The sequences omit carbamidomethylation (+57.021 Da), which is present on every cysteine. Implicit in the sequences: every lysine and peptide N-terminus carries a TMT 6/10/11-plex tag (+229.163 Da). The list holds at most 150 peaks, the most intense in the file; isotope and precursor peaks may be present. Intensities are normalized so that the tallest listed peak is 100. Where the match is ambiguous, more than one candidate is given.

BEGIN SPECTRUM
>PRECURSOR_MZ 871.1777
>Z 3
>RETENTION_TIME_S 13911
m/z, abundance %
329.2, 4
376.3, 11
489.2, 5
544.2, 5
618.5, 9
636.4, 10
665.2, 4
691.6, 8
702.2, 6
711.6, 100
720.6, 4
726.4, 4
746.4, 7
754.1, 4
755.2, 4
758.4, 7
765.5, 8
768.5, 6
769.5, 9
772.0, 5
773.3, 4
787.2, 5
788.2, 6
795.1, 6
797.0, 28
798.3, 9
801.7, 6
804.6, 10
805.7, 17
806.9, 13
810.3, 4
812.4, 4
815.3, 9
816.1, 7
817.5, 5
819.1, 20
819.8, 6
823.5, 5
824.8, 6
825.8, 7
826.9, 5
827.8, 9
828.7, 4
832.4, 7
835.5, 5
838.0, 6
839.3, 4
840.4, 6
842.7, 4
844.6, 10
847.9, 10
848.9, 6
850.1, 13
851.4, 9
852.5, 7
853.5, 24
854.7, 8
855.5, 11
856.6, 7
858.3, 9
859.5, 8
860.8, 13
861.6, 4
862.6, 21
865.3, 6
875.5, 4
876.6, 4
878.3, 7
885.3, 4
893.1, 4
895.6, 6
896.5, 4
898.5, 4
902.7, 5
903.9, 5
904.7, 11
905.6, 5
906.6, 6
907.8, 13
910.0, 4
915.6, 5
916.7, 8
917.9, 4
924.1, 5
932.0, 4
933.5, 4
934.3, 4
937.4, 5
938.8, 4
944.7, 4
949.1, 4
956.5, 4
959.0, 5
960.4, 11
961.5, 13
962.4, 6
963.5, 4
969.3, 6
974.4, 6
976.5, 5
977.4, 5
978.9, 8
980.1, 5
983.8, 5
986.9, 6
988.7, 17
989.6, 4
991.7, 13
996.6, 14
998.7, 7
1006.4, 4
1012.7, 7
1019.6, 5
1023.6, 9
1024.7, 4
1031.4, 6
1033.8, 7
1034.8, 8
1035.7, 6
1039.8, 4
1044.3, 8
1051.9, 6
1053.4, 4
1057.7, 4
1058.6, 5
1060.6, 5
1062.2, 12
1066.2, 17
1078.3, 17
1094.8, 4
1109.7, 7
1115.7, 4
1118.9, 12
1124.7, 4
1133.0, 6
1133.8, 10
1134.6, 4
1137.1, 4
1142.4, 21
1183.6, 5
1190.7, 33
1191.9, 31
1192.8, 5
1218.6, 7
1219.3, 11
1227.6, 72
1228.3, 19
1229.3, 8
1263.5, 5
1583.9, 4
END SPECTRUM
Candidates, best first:
- VQSFLASLDGEKLEFLK: 99%
Mods: only the fixed ones; Chemical formula: C113[13C]12H202N23[15N]3O33; Error: -4.9 ppm; Intensity explained: 26%; Bonds covered: 11 of 16; Neutral mass: 2610.511 Da; Residues the ladder does not order: S7-D9, G10-L13
What each peak is:
ion	m/z
b1	329.2
y1	376.3
y6^2 or y3-18	618.5
y3	636.4
b4	691.6
y8^2	711.6
y4	765.5
b5	804.6
b6	875.5
y12^2	904.7
y13^2	961.5
b14^2	988.7
y14^2	1034.8
b15^2	1062.2
y15^2	1078.3
b16^2	1118.9
y16^2	1142.4
b9	1190.7
b9 iso1	1191.9

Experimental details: Source species: Rattus norvegicus. Experimental condition: strain: Han Wistar (RjHan:WI); time: 12 weeks on diet; diet: CDAA and CSAA animals mixed in one TMT plex. Proteolytic enzyme: trypsin. Peptides were fragmented with CID and the spectra were recorded on Orbitrap Fusion Lumos. Expect fragment mass errors of up to 0.5 m/z.